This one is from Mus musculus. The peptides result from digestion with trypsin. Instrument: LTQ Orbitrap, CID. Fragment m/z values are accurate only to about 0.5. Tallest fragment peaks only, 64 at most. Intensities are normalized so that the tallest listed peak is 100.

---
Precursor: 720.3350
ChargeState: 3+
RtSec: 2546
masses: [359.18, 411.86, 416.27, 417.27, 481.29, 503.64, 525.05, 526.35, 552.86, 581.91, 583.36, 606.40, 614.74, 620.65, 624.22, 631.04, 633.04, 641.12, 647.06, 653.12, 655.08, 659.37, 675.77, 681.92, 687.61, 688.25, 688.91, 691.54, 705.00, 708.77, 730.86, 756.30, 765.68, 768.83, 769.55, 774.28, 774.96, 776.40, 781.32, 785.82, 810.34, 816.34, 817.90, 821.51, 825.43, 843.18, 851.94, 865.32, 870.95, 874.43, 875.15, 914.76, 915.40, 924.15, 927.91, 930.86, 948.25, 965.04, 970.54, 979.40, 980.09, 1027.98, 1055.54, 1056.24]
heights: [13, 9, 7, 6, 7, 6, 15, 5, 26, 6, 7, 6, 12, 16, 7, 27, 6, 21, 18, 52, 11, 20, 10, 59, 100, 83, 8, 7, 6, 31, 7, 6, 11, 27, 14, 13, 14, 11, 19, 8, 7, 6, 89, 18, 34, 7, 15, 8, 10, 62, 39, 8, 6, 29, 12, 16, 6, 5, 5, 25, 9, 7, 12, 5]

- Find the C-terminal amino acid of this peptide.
  Arginine (R).

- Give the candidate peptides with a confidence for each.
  {"SPQVLSSSLGVRS[+79.9663]PTGS[+79.9663]PSR": 0.95}

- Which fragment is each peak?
  817.90 = y15++ or b16++ | 874.43 = y16++ | 681.92 = y13-H3PO4++ | 825.43 = y16-H3PO4++ | 924.15 = y17++ | 768.83 = y15-H3PO4++ or b16-H3PO4++ | 631.04 = y11++ | 552.86 = y9++ | 641.12 = b13-H3PO4++ | 781.32 = y7+ | 851.94 = b17-H3PO4++ | 774.28 = y14++ | 359.18 = y3+ | 1055.54 = b11+ | 730.86 = y13++ | 948.25 = y8+ | 606.40 = b12++ | 581.91 = y11-H3PO4++ | 503.64 = y9-H3PO4++ | 526.35 = y4+

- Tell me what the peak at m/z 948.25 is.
  m/z 948.25 is labelled y8+, which refers to the last 8 residues (SPTGSPSR), charge 1+.

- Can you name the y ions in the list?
  y3, y4, y7, y8, y9, y11, y13, y14, y16 and y17.